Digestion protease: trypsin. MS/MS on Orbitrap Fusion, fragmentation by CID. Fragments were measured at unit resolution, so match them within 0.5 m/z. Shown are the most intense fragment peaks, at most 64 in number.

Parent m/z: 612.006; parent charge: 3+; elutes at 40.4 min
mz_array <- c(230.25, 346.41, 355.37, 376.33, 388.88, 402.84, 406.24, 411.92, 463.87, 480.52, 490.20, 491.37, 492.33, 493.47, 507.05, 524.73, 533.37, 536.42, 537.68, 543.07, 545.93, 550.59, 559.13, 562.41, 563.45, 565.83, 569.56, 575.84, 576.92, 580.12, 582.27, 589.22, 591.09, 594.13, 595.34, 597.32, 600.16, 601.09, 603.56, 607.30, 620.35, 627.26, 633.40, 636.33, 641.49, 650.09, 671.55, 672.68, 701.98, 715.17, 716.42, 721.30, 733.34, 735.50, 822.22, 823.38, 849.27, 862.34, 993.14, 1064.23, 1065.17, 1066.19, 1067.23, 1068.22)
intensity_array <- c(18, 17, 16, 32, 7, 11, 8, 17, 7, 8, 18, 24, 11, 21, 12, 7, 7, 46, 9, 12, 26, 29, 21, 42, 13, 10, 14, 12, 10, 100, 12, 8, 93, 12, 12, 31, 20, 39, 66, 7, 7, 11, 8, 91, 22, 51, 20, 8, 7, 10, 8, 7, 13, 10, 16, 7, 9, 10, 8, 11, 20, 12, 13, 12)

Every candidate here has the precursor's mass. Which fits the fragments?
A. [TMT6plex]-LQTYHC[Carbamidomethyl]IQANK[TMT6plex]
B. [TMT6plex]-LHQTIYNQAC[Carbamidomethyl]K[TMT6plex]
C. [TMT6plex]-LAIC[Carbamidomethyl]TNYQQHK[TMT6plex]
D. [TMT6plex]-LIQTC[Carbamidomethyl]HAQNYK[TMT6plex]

Answer: B, [TMT6plex]-LHQTIYNQAC[Carbamidomethyl]K[TMT6plex].

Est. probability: 99%
Peak annotations:
355.37 → b4^2
376.33 → y1
402.84 → b5-H2O^2
411.92 → b5^2
480.52 → b2
493.47 → b6^2
507.05 → y6^2
536.42 → y2
550.59 → b7^2
607.30 → y3
650.09 → b9^2
735.50 → y4